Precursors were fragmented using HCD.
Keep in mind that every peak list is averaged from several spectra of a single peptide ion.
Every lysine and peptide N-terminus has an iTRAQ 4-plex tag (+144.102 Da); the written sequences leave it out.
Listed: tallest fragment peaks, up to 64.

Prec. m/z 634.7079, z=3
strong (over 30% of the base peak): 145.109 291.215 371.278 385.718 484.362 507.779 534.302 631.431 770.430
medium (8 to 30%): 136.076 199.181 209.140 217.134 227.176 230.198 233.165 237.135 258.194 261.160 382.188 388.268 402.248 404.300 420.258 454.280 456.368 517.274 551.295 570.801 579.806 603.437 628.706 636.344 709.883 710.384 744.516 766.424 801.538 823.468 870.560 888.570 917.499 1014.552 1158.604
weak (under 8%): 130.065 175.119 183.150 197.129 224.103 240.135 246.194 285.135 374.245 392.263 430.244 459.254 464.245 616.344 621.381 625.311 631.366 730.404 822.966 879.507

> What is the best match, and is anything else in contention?
1. IILFIGSPFHVNEK - 99%

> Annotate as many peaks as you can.
534.302: y3, 291.215: y1, 484.362: b3, 631.431: b4, 145.109: intact tag, 371.278: b2, 385.718: y5++, 507.779: y7++, 770.430: y5, 258.194: b1, 227.176: int IL, 636.344: y10++, 420.258: y2, 233.165: int LF-CO, 1014.552: y7, 402.248: y2-H2O, 579.806: y9++, 710.384: y11++ iso1, 744.516: b5, 199.181: int IL-CO, 709.883: y11++, 603.437: a4, 230.198: a1, 209.140: int HV-CO, 517.274: y3-NH3, 456.368: a3, 801.538: b6, 628.706: prec-H2O+++, 261.160: int LF, 237.135: int HV, 766.424: y12++, 870.560: b7-H2O, 1158.604: y9, 888.570: b7, 570.801: y9-H2O++, 917.499: y6, 551.295: y8++, 823.468: y13++ iso1, 382.188: int PFH, 374.245: int ILF, 822.966: y13++, 285.135: int FH, 459.254: y6++, 616.344: y4-NH3

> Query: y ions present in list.
y1, y2, y3, y5, y6, y7, y8, y9, y10, y11, y12 and y13.

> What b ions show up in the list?
b1, b2, b3, b4, b5, b6 and b7.

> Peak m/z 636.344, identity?
m/z 636.344 corresponds to y10++, i.e. the last 10 residues (IGSPFHVNEK), charge 2+.